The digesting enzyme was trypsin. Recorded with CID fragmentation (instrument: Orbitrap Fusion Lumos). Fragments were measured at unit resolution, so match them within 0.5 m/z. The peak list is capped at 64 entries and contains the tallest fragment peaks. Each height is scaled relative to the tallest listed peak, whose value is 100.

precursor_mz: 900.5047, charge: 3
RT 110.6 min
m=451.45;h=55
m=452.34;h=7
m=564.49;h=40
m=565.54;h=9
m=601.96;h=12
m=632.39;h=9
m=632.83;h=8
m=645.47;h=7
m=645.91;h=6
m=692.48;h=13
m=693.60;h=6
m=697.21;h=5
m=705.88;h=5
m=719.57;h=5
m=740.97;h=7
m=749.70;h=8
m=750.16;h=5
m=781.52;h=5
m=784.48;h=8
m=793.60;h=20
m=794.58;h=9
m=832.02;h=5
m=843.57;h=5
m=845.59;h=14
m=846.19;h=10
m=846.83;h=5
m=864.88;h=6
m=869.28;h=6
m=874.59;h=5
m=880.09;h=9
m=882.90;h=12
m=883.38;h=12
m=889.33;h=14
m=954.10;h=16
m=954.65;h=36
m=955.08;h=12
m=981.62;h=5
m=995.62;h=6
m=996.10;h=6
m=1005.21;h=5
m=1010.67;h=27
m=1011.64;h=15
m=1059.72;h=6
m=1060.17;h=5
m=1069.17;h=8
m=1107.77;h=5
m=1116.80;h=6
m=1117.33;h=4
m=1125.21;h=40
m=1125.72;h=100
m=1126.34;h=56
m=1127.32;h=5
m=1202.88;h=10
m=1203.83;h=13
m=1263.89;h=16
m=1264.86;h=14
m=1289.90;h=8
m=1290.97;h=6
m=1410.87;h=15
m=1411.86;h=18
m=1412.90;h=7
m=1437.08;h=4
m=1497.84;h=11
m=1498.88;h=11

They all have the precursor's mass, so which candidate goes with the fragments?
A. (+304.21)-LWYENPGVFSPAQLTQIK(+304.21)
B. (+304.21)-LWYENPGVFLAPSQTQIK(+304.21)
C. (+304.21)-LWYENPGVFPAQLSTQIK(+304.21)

It is A, (+304.21)-LWYENPGVFSPAQLTQIK(+304.21).

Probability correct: 99%
Fragment ions: 451.45 [y1], 564.49 [y2], 692.48 [y3], 793.60 [y4], 1202.88 [y8], 601.96 [y8^2], 1289.90 [y9], 645.47 [y9^2], 1437.08 [y10], 845.59 [y13^2], 1010.67 [b5], 1107.77 [b6], 1263.89 [b8], 1410.87 [b9], 1497.84 [b10], 954.10 [b14^2], 1125.21 [b17^2], 995.62 [b15-H2O^2], 1059.72 [b16-H2O^2], 452.34 [y1+i], 565.54 [y2+i], 693.60 [y3+i], 794.58 [y4+i], 1011.64 [b5+i], 1264.86 [b8+i], 1290.97 [y9+i], 1498.88 [b10+i]